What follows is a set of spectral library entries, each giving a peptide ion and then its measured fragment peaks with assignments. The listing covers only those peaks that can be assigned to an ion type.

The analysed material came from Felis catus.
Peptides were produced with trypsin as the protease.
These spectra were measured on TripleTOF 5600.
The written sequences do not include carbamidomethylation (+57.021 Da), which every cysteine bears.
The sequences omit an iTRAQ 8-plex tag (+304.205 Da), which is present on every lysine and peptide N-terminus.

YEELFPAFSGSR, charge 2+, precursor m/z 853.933
136.075 3 imm. Y
175.119 8 y1
440.273 4 a1
468.272 14 b1
553.274 4 y5
597.324 5 b2
704.343 5 y7-NH3
721.360 20 y7
726.362 7 b3
839.440 10 b4
868.437 9 y8
981.514 7 y9
986.526 6 b5
1110.556 8 y10
1239.604 14 y11
1706.869 100 prec
P(correct): 0.99

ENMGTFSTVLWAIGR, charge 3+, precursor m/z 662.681
104.054 11 imm. M
158.092 21 y1-NH3
159.090 65 imm. W
175.118 50 y1
215.112 16 y2-NH3
232.139 23 y2
258.124 19 int WA
305.209 16 tag ion
328.195 14 y3-NH3
345.220 24 y3
371.204 19 int LWA
416.265 42 y4
434.249 48 b1
548.291 83 b2
585.315 13 y5-NH3
602.339 100 y5
679.339 21 b3
698.404 18 y6-NH3
715.425 72 y6
736.360 22 b4
814.481 21 y7
819.401 27 b5-H2O
837.404 25 b5
915.537 12 y8
1002.570 17 y9
P(correct): 0.99

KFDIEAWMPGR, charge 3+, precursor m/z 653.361
158.094 23 y1-NH3
159.093 100 imm. W
175.120 62 y1
312.170 64 y3-NH3
329.195 72 y3
460.230 27 y4
717.336 31 y6
737.519 41 b1
959.471 42 y8
999.604 84 b3
1221.573 28 y10
P(correct): 0.99

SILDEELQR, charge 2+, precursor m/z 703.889
175.120 15 y1
286.150 5 y2-NH3
392.244 9 b1
416.260 4 y3
487.318 2 b2-H2O
505.323 4 b2
545.304 6 y4
618.414 3 b3
674.348 21 y5
733.443 4 b4
789.388 4 y6
862.473 3 b5
902.455 8 y7
991.512 3 b6
1015.540 7 y8
1104.616 12 b7
1406.780 100 prec
P(correct): 0.99

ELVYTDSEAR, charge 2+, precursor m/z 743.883
136.076 13 imm. Y
175.120 38 y1
229.130 12 y2-NH3
246.156 56 y2
434.251 72 b1
462.232 100 y4
547.337 36 b2
618.401 9 a3
646.404 34 b3
678.311 12 y6
809.477 12 b4
841.381 31 y7
940.426 23 y8
1025.552 20 b6
1053.540 31 y9
P(correct): 0.99

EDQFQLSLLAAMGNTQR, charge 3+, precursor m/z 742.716
104.054 7 imm. M
158.093 7 y1-NH3
175.120 32 y1
201.123 8 int LS
276.133 10 int QF
286.150 7 y2-NH3
303.175 7 y2
305.210 12 tag ion
434.251 29 b1
518.267 11 y4
549.278 42 b2
558.260 7 y5-NH3
575.289 52 y5
677.337 100 b3
706.328 36 y6
777.365 37 y7
824.405 62 b4
848.404 62 y8
952.460 40 b5
1037.556 10 a6
1065.548 8 b6
1074.568 7 y10
1134.575 26 b7-H2O
1135.556 10 b7-NH3
1152.572 9 b7
1161.597 8 y11
P(correct): 0.99